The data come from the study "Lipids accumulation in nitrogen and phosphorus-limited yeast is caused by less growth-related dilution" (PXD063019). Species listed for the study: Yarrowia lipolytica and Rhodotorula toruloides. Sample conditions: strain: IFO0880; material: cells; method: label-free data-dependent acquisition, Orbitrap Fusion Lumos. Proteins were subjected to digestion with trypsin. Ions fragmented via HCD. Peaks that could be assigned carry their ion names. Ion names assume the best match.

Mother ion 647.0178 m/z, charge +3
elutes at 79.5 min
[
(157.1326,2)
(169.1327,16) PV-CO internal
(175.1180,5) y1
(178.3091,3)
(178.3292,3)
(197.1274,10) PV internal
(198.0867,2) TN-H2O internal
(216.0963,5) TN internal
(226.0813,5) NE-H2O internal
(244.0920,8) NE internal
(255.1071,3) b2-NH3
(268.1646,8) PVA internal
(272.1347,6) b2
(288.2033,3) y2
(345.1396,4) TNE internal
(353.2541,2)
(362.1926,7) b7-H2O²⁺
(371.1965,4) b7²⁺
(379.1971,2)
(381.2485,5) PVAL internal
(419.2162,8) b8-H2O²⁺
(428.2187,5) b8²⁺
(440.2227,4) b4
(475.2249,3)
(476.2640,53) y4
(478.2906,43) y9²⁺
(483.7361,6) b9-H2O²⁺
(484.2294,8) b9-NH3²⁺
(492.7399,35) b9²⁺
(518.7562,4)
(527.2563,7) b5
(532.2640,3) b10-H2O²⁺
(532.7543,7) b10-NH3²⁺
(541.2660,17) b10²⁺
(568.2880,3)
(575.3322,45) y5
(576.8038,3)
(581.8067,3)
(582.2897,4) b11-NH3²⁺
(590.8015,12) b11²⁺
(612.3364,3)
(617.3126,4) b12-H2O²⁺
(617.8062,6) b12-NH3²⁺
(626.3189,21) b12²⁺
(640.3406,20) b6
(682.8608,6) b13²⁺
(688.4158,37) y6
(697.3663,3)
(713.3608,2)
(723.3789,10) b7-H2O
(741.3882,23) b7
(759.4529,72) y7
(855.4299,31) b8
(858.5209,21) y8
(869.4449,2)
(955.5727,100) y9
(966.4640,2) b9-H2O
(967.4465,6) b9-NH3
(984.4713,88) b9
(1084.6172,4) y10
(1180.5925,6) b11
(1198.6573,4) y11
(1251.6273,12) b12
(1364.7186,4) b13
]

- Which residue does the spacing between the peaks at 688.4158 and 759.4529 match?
  Spacing 71.0371 -> alanine (A), residue mass 71.0371.

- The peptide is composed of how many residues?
  It has 18 residues.

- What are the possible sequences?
  DRPASLTNEPVALVGMLR [99%]

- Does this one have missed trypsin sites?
  No, none.

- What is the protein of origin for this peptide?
  SURF1-like protein (FGENESH: predicted gene_5.424, A0A0K3CDM5, Rhodotorula toruloides), residues 184 to 201.